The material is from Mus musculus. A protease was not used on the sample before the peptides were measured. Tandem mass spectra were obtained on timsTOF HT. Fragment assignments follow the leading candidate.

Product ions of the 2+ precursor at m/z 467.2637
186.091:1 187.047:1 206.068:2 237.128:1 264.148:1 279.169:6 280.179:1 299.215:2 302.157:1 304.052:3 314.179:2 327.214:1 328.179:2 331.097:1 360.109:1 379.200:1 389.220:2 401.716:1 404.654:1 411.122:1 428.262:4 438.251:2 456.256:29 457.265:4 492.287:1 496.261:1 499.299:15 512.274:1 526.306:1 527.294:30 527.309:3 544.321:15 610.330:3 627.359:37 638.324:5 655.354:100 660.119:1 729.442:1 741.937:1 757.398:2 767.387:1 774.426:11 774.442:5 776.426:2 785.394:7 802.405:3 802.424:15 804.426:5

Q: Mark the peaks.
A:
ion	m/z
b5++	264.148
y2	279.169
a3	299.215
b3	327.214
b6++	328.179
y3-H2O	389.220
b7++	401.716
a4	428.262
b4-H2O	438.251
b4	456.256
a5	499.299
b5	527.294
a6	627.359
b6-NH3	638.324
b6	655.354
a7	774.426
b7-NH3	785.394
b7	802.424

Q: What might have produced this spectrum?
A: RGIEAQFL
Estimated confidence: fairly high

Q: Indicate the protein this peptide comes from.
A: E3 ubiquitin-protein ligase SMURF1 (Smurf1, Q9CUN6), residues 572 to 579; the same sequence is also encoded elsewhere (other genes: 1).

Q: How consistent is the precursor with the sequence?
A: Theoretical m/z = 467.2613, thus error = +5.2 ppm.

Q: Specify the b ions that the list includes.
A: b3, b4, b5, b6 and b7.

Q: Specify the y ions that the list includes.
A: y2.